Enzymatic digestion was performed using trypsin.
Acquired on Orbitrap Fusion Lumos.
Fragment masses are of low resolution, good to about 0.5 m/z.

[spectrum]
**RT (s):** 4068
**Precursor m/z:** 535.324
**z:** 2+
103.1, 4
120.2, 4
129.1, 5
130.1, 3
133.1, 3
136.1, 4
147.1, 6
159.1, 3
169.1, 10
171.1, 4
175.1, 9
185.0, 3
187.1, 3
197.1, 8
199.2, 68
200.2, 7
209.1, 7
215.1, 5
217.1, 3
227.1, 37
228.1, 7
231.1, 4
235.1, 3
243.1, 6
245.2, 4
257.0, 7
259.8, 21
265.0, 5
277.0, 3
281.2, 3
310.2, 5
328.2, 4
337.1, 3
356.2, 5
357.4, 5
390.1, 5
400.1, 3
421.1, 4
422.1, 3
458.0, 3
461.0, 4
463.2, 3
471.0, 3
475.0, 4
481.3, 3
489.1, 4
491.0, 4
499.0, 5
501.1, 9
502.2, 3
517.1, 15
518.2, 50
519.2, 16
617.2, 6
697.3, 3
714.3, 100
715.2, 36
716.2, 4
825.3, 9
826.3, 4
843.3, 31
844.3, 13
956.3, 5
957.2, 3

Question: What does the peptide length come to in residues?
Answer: Residue count: 9.

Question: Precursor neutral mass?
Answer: 1068.633 Da, found by subtracting 1.00728 from the m/z and multiplying the difference by 2.

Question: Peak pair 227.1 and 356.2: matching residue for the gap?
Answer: Spacing 129.1 -> glutamate (E), residue mass 129.0.

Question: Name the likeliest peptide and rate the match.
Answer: LLEPVPFVR
Assignment confidence: 0.99

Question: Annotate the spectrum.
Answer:
- y_1, 175.1
- y_3, 421.1
- y_4, 518.2
- y_4++, 259.8
- y_5, 617.2
- y_6, 714.3
- y_7, 843.3
- b_2, 227.1
- b_3, 356.2
- y_4-NH3, 501.1
- y_6-NH3, 697.3
- b_2-H2O, 209.1
- a_2, 199.2
- a_3, 328.2
- y_4-NH3 isotope, 502.2
- y_4 isotope, 519.2
- y_6 isotope, 715.2
- y_7 isotope, 844.3